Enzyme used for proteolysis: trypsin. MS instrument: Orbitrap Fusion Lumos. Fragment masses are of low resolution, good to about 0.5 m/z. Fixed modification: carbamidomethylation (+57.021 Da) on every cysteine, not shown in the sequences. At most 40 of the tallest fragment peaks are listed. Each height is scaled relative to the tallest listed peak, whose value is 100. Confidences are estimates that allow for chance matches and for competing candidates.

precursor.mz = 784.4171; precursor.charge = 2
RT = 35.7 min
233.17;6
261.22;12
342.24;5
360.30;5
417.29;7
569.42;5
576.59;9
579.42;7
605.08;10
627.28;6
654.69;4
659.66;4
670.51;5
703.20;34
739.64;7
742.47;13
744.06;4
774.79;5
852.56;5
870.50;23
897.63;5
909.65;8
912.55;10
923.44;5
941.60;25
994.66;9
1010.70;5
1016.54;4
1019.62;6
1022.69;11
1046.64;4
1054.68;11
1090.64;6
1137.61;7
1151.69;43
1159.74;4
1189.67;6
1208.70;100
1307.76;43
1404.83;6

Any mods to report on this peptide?
The answer is no.

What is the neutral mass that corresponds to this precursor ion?
Applying (m/z − 1.00728) × 2 yields 1566.820 Da.

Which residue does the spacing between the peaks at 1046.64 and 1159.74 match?
The difference is 113.10, which corresponds to leucine or isoleucine (L/I), residue mass 113.08.

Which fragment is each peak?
{"y5": 579.42, "y6": 742.47, "y7": 870.50, "y8": 941.60, "y9": 1054.68, "y10": 1151.69, "y10^2": 576.59, "y11": 1208.70, "y11^2": 605.08, "y12": 1307.76, "y12^2": 654.69, "y13": 1404.83, "y13^2": 703.20, "b2": 261.22, "b3": 360.30, "b4": 417.29, "b6": 627.28, "b10": 1046.64, "b11": 1159.74, "y7-H2O": 852.56, "b3-H2O": 342.24, "a2": 233.17, "a7": 670.51}

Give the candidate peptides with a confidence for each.
YPVGPLAQYGLYAR
Match confidence: 0.99
Close rivals: none in contention

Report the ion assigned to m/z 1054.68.
m/z 1054.68 corresponds to y9, i.e. the last 9 residues (LAQYGLYAR), charge 1+.

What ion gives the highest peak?
Identity of m/z 1208.70: y11 - the last 11 residues (GPLAQYGLYAR), charge 1+.

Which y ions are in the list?
y5, y6, y7, y8, y9, y10, y11, y12 and y13.

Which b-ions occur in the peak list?
b2, b3, b4, b6, b10 and b11.